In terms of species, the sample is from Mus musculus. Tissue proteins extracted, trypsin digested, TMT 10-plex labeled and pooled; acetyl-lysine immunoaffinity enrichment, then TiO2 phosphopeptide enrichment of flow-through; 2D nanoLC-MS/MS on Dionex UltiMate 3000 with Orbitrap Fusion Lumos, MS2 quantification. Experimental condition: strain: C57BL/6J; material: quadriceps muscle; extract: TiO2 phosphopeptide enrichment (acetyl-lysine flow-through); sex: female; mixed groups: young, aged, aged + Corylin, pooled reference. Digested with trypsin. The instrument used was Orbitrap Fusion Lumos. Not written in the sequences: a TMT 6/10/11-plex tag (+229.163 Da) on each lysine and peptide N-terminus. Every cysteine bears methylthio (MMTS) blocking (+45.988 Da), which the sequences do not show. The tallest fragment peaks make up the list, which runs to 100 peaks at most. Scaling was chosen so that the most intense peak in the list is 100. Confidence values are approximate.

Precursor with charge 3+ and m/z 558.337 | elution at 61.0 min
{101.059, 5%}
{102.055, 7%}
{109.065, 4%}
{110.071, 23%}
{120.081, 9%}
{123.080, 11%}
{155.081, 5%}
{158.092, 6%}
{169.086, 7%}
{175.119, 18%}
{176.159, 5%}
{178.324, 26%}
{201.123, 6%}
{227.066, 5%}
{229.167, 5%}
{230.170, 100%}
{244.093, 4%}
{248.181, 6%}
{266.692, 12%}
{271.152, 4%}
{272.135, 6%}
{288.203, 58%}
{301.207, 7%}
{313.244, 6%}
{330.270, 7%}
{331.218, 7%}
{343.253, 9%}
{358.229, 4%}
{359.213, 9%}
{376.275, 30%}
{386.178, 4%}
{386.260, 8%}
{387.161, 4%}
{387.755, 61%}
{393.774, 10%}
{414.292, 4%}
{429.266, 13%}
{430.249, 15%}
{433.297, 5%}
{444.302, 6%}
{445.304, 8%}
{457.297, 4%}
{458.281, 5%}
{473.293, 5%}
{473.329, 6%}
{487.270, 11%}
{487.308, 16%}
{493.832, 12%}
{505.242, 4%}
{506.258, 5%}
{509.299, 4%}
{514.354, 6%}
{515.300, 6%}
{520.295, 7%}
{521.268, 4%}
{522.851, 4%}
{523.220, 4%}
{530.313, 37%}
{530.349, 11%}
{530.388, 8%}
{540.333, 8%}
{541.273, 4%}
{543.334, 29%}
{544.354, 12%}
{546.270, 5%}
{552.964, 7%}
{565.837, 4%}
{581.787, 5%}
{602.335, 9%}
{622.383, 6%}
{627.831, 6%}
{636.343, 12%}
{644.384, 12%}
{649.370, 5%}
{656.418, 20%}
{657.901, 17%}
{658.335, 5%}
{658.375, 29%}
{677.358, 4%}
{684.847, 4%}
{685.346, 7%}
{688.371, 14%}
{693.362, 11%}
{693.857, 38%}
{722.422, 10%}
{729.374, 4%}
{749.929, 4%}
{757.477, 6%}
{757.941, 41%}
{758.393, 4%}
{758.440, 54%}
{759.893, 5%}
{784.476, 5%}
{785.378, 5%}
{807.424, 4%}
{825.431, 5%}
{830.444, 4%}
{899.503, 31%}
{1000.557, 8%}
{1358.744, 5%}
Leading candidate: EALIQDLERK
Confidence: firm, 99%
Modified residues: only the fixed ones
Theoretical neutral mass: 1671.9925 Da
Intensity explained: 31%
Backbone bonds with an ion: 8 of 9
Protein match: Myotilin (Myot, Q9JIF9)
Taxon: Mus musculus
Observed mass: 1671.989 Da
Residues whose order the peaks leave open: L7-E8
Fragment matches: 102.055 -> E immonium, 230.170 -> intact tag, 266.692 -> y2^2, 359.213 -> b1, 376.275 -> y1, 387.755 -> y4^2, 430.249 -> b2, 509.299 -> y6^2, 543.334 -> b3, 565.837 -> y7^2, 622.383 -> y8^2, 649.370 -> b9^2, 656.418 -> b4, 657.901 -> y9^2, 757.477 -> y4-17, 784.476 -> b5, 899.503 -> b6, 1000.557 -> y6-17